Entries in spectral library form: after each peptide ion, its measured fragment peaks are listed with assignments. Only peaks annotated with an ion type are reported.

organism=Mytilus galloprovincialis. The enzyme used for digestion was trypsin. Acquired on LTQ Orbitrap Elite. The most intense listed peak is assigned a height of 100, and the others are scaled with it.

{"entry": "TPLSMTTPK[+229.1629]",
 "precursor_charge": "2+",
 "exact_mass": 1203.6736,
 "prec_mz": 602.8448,
 "peakList": [[104.053, 2, "Imm-M"], [171.113, 37, "a2"], [181.097, 2, "b2-H2O"], [199.108, 29, "b2"], [230.170, 44, "whole tag"], [280.166, 11, "internal PLS-H2O"], [294.181, 7, "b3-H2O"], [298.176, 18, "internal PLS"], [302.117, 3, "internal SMT-H2O"], [312.192, 10, "b3"], [320.128, 2, "internal SMT"], [376.276, 26, "y1"], [381.213, 10, "b4-H2O"], [399.224, 9, "b4"], [473.329, 100, "y2"], [512.253, 3, "b5-H2O"], [556.365, 3, "y3-H2O"], [574.377, 20, "y3"], [675.424, 24, "y4"], [806.466, 10, "y5"], [893.498, 17, "y6"], [1006.581, 7, "y7"]]}
Assignment confidence: 99%

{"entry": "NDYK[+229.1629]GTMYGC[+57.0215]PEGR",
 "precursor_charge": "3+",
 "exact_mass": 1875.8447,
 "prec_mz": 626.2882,
 "peakList": [[104.053, 6, "Imm-M"], [133.043, 10, "Imm-C(cam)"], [136.076, 56, "Imm-Y"], [175.119, 11, "y1"], [202.082, 11, "a2"], [230.077, 15, "b2"], [230.170, 100, "whole tag"], [232.140, 16, "y2"], [284.124, 4, "internal PEG"], [381.124, 5, "internal YGC[+57.0215]"], [441.209, 21, "y4-NH3"], [458.236, 20, "y4"], [618.266, 6, "y5"], [675.288, 33, "y6"], [838.350, 29, "y7"], [969.392, 16, "y8"], [1127.464, 5, "y10"]]}
Assignment confidence: 99%